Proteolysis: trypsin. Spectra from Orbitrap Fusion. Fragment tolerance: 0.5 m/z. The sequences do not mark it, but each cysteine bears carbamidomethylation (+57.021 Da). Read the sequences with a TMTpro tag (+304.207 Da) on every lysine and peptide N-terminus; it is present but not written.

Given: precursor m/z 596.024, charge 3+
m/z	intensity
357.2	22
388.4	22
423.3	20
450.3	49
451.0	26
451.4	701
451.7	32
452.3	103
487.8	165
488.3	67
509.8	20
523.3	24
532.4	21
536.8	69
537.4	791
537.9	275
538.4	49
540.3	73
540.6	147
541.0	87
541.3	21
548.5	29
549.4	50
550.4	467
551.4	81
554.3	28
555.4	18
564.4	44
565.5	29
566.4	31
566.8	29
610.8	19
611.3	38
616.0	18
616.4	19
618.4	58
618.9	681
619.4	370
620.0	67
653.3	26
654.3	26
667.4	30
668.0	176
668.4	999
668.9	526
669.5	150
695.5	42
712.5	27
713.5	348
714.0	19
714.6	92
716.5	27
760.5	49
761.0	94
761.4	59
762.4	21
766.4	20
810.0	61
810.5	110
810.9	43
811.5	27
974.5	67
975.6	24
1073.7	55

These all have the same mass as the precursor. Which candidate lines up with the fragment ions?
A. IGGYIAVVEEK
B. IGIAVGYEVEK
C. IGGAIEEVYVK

C; IGGAIEEVYVK.

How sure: 99%
Assigned peaks:
y1+: 451.4
y2+: 550.4
y3+: 713.5
b5+: 716.5
b7+: 974.5
b7++: 487.8
b8+: 1073.7
b8++: 537.4
b9++: 618.9
b10++: 668.4
y3-H2O+: 695.5
y2+ M+1: 551.4
b7+ M+1: 975.6